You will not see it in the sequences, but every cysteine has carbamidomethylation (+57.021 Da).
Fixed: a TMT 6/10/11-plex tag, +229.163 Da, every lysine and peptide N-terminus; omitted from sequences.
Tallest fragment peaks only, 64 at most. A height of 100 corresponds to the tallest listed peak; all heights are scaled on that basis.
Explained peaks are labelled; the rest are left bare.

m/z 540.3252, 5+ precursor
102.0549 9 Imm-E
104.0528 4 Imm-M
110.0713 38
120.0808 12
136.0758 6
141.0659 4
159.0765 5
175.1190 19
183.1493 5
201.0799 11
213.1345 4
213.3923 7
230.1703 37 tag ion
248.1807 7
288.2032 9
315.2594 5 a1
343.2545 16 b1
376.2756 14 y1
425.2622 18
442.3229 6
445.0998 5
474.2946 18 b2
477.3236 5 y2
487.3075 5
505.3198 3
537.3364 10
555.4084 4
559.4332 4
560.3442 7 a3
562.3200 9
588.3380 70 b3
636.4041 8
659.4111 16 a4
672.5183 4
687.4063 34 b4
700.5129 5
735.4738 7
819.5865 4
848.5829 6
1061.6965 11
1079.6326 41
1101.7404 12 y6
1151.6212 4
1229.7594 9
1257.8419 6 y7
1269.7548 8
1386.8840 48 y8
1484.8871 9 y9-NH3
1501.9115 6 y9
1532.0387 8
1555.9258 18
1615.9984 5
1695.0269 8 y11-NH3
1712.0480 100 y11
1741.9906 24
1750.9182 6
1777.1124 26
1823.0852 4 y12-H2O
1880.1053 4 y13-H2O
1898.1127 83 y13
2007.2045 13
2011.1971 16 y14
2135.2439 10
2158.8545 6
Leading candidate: IMNVIGEPIDERGPIKTK
Posterior probability: 0.99
Mods: only the fixed ones
Elemental formula: C112[13C]12H212N27[15N]3O33S
Calculated monoisotopic mass: 2696.5867 Da
Mass error: +1.1 ppm
Bond coverage: 12 of 17
Protein match: ATP synthase F(1) complex subunit beta, mitochondrial (ATP5F1B, P06576)
Position in protein: 144-161
Organism: Homo sapiens
Measured neutral mass: 2696.590 Da

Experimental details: The biological source of the sample is Homo sapiens. Experimental condition: material: esophageal biopsy; multiplexed: Barrett's esophagus, paired adjacent normal and non-Barrett's control biopsies. Digest: trypsin. The spectra were recorded on Q Exactive HF-X. Fragments with a clear isotope pattern were recalculated as singly charged ions.